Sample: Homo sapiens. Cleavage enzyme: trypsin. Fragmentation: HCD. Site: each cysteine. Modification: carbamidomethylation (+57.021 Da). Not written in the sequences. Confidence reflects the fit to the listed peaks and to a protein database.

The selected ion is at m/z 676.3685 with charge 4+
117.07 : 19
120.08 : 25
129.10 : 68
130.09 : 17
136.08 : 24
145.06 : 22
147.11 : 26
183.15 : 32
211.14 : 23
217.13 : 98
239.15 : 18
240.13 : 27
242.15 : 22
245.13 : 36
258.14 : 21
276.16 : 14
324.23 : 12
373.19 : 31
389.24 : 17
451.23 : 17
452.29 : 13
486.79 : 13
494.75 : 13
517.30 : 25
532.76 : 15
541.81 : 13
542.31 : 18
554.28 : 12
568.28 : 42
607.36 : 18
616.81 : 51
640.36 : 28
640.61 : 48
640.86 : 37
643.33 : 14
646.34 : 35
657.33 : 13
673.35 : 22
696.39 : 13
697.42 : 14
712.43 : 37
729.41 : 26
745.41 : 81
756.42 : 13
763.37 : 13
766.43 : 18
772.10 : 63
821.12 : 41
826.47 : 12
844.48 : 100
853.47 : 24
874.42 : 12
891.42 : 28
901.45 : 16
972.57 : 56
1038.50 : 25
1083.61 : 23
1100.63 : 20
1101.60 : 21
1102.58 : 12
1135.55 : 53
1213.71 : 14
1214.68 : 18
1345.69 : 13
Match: GSPFQVTRGDYAPILQKVVEQLEK
Probability correct: 0.99
Could also be: nothing close
PTMs: none
Chemical formula: C122H196N32O37
Error: +0.4 ppm
Intensity explained: 72%
Backbone bonds with an ion: 16 of 23
Protein: Dipeptidyl peptidase 3 (DPP3, Q9NY33)
Protein positions: 241-264
Protein's organism: Homo sapiens
Observed mass: 2701.445 Da
Annotated peaks: 147.11 (y1), 276.16 (y2), 389.24 (y3), 517.30 (y4), 646.34 (y5), 745.41 (y6), 844.48 (y7), 972.57 (y8), 486.79 (y8++), 1100.63 (y9), 1213.71 (y10), 607.36 (y10++), 712.43 (y12++), 696.39 (y18+++), 729.41 (y19+++), 772.10 (y20+++), 821.12 (y21+++), 853.47 (y22+++), 640.36 (y22++++), 145.06 (b2), 129.10 (y1-H2O), 130.09 (y1-NH3), 258.14 (y2-H2O), 826.47 (y7-H2O), 1083.61 (y9-NH3), 541.81 (y9-H2O++), 542.31 (y9-NH3++), 117.07 (a2), 183.15 (int(PI-CO)), 211.14 (int(PI)), 217.13 (int(PF-CO)), 242.15 (int(LQ)), 245.13 (int(PF)), 324.23 (int(PIL)), 373.19 (int(PFQ)), 452.29 (int(PILQ)), 120.08 (immonium F), 136.08 (immonium Y), 640.61 (y22++++ isotope), 640.86 (y22++++ 2nd isotope)